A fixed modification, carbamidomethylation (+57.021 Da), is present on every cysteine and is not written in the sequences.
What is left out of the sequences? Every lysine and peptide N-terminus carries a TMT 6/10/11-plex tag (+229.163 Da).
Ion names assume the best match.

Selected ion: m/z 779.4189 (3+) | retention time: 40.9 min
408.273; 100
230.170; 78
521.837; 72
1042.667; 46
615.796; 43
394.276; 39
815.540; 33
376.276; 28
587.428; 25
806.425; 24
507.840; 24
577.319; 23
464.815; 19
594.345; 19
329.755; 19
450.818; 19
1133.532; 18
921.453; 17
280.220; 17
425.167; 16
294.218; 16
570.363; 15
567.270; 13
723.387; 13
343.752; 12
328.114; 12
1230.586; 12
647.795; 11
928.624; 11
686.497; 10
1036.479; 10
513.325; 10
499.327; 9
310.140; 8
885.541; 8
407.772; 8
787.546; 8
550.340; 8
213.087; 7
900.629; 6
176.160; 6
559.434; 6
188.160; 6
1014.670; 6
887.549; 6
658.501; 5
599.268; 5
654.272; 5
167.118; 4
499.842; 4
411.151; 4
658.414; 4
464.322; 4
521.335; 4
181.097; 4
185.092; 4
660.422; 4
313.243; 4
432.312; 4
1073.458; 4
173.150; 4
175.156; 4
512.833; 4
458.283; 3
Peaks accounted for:
  376.276 y1
  594.345 y2
  723.387 y3
  599.268 y7^2+
  647.795 y8^2+
  587.428 b1
  294.218 b1^2+
  686.497 b2
  343.752 b2^2+
  815.540 b3
  408.273 b3^2+
  928.624 b4
  464.815 b4^2+
  1042.667 b5
  521.837 b5^2+
  570.363 b6^2+
  577.319 y2-NH3
  806.425 y4-CH4SO
  921.453 y5-CH4SO
  1036.479 y6-CH4SO
  1133.532 y7-CH4SO
  567.270 y7-CH4SO^2+
  1230.586 y8-CH4SO
  615.796 y8-CH4SO^2+
  512.833 b5-H2O^2+
  513.325 b5-NH3^2+
  559.434 a1
  658.501 a2
  787.546 a3
  900.629 a4
  1014.670 a5
  185.092 PD-CO internal
  213.087 PD internal
  310.140 PPD internal
  328.114 PDD internal
  425.167 PPDD internal
  230.170 whole tag
Ranked matches:
1. KVEINPPDDM[Oxidation]EW[Dioxidation]K - 0.80
2. KVEINPP[Oxidation]DDMEW[Dioxidation]K - 0.10
The site of the modification is ambiguous.
Protein: Protein SGT1 homolog (Sugt1, Q9CX34); Protein's organism: Mus musculus; Observed mass: 2335.235 Da

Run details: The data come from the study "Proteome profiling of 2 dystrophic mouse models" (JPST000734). The sample was prepared from Mus musculus. Experimental condition: strain: C57BL/6 background; material: tibialis anterior muscle; health: mixed: healthy and Duchenne muscular dystrophy models; time: 16 weeks of age; multiplexed genotypes: wild type, mdx, mdx52 (3 mice each); fraction: IEF fraction 45. The digest was prepared with trypsin. Setup: Q Exactive, HCD.